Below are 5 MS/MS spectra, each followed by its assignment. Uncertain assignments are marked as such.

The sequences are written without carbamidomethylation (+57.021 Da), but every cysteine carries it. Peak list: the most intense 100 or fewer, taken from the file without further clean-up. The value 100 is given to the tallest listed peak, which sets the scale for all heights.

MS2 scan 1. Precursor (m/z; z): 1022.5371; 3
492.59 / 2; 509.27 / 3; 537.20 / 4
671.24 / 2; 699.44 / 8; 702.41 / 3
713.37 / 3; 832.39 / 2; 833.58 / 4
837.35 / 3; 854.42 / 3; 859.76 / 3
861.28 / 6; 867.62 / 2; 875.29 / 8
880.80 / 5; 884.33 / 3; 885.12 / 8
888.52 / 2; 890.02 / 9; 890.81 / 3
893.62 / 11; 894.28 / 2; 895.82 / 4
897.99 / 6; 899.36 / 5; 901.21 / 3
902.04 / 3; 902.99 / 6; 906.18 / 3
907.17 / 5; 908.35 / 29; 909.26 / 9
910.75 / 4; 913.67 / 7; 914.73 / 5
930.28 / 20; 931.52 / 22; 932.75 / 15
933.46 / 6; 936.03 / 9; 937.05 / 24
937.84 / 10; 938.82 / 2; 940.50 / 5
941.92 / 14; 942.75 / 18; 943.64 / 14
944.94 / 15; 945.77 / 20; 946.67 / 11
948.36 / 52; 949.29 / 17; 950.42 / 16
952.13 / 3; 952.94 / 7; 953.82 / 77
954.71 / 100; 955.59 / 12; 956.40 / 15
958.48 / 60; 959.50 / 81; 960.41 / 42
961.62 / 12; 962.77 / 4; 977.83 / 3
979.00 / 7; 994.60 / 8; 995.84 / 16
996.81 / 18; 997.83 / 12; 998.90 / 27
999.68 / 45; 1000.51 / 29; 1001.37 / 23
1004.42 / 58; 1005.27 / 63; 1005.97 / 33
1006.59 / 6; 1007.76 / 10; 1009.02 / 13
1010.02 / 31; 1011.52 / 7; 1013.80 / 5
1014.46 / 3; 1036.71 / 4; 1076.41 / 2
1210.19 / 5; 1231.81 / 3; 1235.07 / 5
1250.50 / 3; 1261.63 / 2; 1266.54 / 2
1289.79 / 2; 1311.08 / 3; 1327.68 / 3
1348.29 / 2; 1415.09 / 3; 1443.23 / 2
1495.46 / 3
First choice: no peptide assigned
Neutral mass: 3064.589 Da

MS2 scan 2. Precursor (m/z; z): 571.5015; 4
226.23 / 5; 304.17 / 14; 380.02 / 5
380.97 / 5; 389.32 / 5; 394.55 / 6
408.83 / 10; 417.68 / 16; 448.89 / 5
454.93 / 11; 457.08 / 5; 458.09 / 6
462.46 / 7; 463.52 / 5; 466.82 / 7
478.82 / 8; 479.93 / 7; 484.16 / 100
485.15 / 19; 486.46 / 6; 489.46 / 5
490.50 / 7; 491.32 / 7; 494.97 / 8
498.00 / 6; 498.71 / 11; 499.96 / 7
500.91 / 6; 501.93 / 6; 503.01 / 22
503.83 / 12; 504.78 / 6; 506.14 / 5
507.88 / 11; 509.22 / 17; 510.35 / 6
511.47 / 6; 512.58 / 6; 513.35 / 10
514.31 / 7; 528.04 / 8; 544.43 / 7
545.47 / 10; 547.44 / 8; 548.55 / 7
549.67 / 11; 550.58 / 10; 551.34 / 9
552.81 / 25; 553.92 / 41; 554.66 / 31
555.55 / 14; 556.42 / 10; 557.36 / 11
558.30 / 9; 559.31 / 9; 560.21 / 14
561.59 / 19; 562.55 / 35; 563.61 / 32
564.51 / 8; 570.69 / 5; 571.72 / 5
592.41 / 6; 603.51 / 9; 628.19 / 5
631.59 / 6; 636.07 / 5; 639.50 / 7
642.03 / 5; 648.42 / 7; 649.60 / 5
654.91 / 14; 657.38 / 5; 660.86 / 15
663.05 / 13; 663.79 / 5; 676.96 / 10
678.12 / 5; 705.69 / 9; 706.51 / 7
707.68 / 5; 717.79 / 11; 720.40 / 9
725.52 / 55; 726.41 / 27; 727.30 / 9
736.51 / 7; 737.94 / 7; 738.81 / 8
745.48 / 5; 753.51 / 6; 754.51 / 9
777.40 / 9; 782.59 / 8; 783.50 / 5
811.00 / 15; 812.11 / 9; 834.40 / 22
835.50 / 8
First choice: none found
Neutral mass: 2281.977 Da

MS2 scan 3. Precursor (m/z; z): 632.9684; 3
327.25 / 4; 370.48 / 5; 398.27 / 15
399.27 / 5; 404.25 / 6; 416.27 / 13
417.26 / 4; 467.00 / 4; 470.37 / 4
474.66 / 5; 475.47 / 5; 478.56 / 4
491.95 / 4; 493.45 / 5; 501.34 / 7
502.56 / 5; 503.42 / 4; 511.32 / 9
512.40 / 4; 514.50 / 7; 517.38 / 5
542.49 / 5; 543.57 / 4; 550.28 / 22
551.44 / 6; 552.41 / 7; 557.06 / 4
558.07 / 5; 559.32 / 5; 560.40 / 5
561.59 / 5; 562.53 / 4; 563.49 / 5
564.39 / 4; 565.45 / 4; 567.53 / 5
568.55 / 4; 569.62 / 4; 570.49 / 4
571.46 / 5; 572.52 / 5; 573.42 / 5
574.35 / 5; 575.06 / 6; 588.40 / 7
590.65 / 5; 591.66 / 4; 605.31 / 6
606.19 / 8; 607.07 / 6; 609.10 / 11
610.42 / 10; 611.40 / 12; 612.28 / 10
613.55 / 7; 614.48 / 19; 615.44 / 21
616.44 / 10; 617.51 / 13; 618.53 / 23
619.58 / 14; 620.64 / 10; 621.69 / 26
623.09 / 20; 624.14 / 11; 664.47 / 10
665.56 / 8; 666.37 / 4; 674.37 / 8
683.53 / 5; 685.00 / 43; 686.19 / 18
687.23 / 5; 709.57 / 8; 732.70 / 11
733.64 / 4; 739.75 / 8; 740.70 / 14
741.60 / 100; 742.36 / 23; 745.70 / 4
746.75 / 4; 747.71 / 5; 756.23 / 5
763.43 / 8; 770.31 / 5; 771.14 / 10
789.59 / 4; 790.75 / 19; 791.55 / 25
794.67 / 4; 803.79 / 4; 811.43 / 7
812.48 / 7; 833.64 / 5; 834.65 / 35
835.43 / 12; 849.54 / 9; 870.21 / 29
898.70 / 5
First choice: TGASVLN(+0.98)KWQM(+15.99)NPYDR [0.45] / TGASVLNKWQ(+0.98)M(+15.99)NPYDR [0.35] / TGASVLNKWQM(+15.99)N(+0.98)PYDR [0.15]
These differ only in where the modification sits.
Neutral mass: 1895.883 Da
Ions assigned for the leading candidate:
mz,ion
398.27,b5-H2O
399.27,b5-H2O 13C
416.27,b5
417.26,b5 13C
511.32,b6-H2O
512.40,b6-H2O 13C
550.28,y4
551.44,y4 13C
617.51,b11++
664.47,y5
685.00,y10++
741.60,y11++
811.43,y6
834.65,y13++
870.21,y14++

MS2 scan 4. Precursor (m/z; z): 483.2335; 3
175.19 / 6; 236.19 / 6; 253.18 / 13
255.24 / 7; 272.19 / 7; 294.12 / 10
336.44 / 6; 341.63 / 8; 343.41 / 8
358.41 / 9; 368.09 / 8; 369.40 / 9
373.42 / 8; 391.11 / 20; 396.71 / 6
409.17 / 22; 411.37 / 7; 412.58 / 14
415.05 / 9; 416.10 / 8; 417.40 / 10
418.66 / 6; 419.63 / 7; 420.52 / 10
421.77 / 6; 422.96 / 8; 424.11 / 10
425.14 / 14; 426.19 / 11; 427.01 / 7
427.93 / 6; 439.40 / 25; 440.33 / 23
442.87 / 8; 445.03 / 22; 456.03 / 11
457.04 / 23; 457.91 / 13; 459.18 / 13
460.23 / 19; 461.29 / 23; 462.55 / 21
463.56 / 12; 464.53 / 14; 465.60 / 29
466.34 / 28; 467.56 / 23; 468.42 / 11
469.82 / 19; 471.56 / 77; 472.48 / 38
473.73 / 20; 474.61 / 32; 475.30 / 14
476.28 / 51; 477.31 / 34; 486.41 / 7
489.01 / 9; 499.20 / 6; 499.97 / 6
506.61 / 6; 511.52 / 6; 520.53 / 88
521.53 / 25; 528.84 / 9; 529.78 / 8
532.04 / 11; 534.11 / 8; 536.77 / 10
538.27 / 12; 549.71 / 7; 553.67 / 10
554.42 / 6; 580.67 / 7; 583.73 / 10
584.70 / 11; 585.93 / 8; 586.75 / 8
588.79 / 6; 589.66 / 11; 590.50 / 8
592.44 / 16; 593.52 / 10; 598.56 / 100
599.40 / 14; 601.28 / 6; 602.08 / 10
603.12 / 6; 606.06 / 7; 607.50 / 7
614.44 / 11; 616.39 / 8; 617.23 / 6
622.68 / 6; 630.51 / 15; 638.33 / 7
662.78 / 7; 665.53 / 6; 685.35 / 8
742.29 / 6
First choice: DHRPPCAQE(+14.02)APR [0.85]
Calculated mass: 1446.6786 Da
Mass error: +0.0 ppm
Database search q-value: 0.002
Neutral mass: 1446.679 Da
Stretches of unproven order: D1-H2, P5-C6, E9-A10
Ions assigned:
mz,ion
175.19,y1
253.18,b2
272.19,y2
409.17,b3
471.56,y8++
486.41,y4
520.53,y9++
598.56,y10++
614.44,y5
685.35,y6

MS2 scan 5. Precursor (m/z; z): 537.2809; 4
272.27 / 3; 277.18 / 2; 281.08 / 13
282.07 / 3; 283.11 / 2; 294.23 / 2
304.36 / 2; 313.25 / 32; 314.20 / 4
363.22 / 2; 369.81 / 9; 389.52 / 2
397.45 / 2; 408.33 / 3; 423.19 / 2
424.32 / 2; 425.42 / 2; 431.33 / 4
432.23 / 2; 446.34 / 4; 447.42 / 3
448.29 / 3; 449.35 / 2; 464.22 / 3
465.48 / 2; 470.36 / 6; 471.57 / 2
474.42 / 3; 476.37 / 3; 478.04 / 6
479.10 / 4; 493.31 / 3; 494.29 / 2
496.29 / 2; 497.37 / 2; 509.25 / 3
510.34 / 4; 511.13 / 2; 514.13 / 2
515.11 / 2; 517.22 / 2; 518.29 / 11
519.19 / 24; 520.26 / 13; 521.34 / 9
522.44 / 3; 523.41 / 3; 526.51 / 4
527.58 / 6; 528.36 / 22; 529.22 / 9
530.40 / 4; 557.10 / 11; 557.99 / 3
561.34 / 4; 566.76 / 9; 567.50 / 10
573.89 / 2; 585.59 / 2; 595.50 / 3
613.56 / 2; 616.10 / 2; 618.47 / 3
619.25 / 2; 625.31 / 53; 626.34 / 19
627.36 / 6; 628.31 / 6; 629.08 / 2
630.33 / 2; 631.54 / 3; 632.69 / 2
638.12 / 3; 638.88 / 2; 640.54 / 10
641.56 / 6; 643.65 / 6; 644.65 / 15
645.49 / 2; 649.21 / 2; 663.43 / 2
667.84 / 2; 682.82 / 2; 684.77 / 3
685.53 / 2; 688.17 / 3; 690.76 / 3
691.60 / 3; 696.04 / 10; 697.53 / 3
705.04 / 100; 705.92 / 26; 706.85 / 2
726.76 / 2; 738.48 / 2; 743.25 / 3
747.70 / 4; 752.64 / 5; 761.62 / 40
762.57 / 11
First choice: FSKN(+0.98)GKDLGLAFEIPPHM(+15.99)K [0.95]
Calculated mass: 2145.0929 Da
Mass error: +0.8 ppm
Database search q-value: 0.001
Neutral mass: 2145.094 Da
Stretches of unproven order: F1-K3, G5-K6, D7-A11, P16-H17, M18-K19
Ions assigned:
mz,ion
294.23,y2
313.25,y5++
363.22,b3
369.81,y6++
518.29,b5-NH3
528.36,y4
529.22,y4 13C
557.10,y15+++
566.76,b11++
625.31,y5
626.34,y5 13C
640.54,b12++
663.43,b6
696.04,b13-H2O++
705.04,b13++
761.62,b14++

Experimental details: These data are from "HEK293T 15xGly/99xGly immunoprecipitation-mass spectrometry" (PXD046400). In terms of species, the sample is from Homo sapiens. Sample conditions: strain: HEK293T; material: cells; extract: anti-HA immunoprecipitate. Digested with trypsin. Spectra were recorded on LTQ Orbitrap Elite using CID fragmentation. Fragments were measured at unit resolution, so match them within 0.5 m/z.